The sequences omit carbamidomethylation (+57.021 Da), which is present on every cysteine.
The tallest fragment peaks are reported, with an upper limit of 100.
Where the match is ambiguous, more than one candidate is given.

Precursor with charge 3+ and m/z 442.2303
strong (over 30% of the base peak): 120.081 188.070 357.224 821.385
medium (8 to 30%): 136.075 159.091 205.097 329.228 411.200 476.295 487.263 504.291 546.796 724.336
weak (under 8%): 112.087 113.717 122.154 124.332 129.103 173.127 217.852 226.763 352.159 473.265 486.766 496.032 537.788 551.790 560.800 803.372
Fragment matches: [(112.087, "immonium R-NH3"), (120.081, "immonium F"), (159.091, "immonium W"), (205.097, "y1"), (329.228, "a3"), (352.159, "y2"), (357.224, "b3"), (411.200, "y6 2+"), (476.295, "a4"), (487.263, "b8 2+"), (504.291, "b4"), (551.790, "b9-H2O 2+"), (560.800, "b9 2+"), (724.336, "y5"), (803.372, "y6-H2O"), (821.385, "y6")]
First choice: RTVFPSREFW, probability 99%
Molecular formula: C63H89N17O15
Calculated mass: 1323.6724 Da
Precursor mass error: -2.5 ppm
Intensity explained: 76%
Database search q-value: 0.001
Organism: Homo sapiens
Precursor neutral mass: 1323.669 Da
Residues the ladder does not order: R1-V3, S6-E8

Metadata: The biological material was derived from Homo sapiens. The sample: material: prefrontal cortex, sarkosyl-insoluble filament extract; clinical group: FTLD-TDP type C; extract: sarkosyl-insoluble, chymotrypsin digest; fraction: 5. The protease here was chymotrypsin. MS2 spectra: HCD, acquired on Q Exactive Plus.